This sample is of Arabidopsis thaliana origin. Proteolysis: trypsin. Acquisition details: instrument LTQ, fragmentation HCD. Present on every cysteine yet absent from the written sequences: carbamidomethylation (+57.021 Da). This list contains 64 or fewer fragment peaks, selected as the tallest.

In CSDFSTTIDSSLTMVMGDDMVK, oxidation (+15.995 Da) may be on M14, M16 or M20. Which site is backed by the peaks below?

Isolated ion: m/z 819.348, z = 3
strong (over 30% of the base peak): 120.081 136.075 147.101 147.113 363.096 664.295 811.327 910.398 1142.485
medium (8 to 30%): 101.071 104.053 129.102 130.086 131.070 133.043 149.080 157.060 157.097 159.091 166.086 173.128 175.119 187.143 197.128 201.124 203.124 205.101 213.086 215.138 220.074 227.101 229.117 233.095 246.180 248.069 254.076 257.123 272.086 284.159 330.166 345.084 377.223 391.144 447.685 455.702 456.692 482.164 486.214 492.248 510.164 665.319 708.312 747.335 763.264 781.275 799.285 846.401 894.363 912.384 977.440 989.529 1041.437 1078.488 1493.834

Modification at M16 explains y8^2 at 455.702, y7 at 811.327 and y8 at 910.398; modification at M14 does not. Fits M16, not M20: y3 at 377.223, y4 at 492.248 and y6 at 664.295. The modification resides on M16; written in full, CSDFSTTIDSSLTMVM[Oxidation]GDDMVK.

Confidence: 99%
Peak labels: 147.113 (y1); 246.180 (y2); 377.223 (y3); 492.248 (y4); 664.295 (y6); 811.327 (y7); 910.398 (y8); 455.702 (y8^2); 1041.437 (y9); 1142.485 (y10); 248.069 (b2); 363.096 (b3); 510.164 (b4); 799.285 (b7); 129.102 (y1-18); 130.086 (y1-17); 747.335 (y7-64); 846.401 (y8-64); 977.440 (y9-64); 1078.488 (y10-64); 345.084 (b3-18); 781.275 (b7-18); 894.363 (b8-18); 133.043 (a1); 220.074 (a2); 173.128 (int(SL-28)); 187.143 (int(TI-28)); 197.128 (int(TI-18)); 201.124 (int(SL)); 205.101 (int(TM-28)); 215.138 (int(TI)); 229.117 (int(ID)); 233.095 (int(TM)); 330.166 (int(TID)); 104.053 (immonium M); 120.081 (immonium F)